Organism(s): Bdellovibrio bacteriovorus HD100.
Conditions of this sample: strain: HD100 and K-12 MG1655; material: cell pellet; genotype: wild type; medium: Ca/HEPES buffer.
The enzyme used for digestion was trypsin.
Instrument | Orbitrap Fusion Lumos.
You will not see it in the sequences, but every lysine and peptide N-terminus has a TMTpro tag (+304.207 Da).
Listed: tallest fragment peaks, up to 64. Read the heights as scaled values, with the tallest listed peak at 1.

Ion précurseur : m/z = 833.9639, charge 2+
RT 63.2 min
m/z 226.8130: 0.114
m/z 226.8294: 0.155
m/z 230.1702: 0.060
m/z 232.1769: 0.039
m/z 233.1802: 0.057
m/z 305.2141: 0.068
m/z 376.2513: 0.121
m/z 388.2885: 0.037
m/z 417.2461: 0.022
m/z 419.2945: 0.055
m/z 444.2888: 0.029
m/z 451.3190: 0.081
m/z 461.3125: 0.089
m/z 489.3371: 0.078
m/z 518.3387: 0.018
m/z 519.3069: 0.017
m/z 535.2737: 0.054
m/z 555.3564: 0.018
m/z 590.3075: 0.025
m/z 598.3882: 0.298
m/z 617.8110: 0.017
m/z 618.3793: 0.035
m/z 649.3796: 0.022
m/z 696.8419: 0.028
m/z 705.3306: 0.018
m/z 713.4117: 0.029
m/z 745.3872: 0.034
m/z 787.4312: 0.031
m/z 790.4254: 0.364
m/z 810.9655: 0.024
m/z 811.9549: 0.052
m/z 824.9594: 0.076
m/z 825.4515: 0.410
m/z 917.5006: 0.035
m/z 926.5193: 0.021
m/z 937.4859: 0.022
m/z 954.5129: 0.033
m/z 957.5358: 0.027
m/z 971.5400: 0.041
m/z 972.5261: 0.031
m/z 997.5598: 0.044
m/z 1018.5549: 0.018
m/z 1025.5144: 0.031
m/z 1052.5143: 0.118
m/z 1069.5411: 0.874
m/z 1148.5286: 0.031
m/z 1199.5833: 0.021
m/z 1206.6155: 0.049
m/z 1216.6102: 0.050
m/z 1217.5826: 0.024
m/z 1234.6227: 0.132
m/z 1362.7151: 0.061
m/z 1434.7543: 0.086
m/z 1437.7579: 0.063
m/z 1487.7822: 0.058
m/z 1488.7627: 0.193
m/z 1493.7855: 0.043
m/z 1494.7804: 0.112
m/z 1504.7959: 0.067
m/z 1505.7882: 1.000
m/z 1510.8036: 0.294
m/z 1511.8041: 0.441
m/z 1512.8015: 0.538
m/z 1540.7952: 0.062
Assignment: RGMTGFDFK
Confidence: 0.99
Formula: C63[13C]14H121N15[15N]4O19S
Theoretical neutral mass: 1665.9158 Da
Precursor mass error: -1.5 ppm
Explained intensity: 38%
Species: Bdellovibrio bacteriovorus
Order not fixed by the main ion series: G5-F6
Fragment matches: 305.2141 -> cleaved tag, 451.3190 -> y1+, 461.3125 -> b1+, 518.3387 -> b2+, 535.2737 -> b7++, 598.3882 -> y2+, 649.3796 -> b3+, 713.4117 -> y3+, 790.4254 -> b5-NH3+, 824.9594 -> precursor-H2O++, 825.4515 -> precursor-NH3++, 917.5006 -> y5+, 926.5193 -> a6+, 937.4859 -> b6-NH3+, 954.5129 -> b6+, 1018.5549 -> y6+, 1052.5143 -> b7-NH3+, 1069.5411 -> b7+, 1199.5833 -> b8-NH3+, 1206.6155 -> y8+, 1216.6102 -> b8+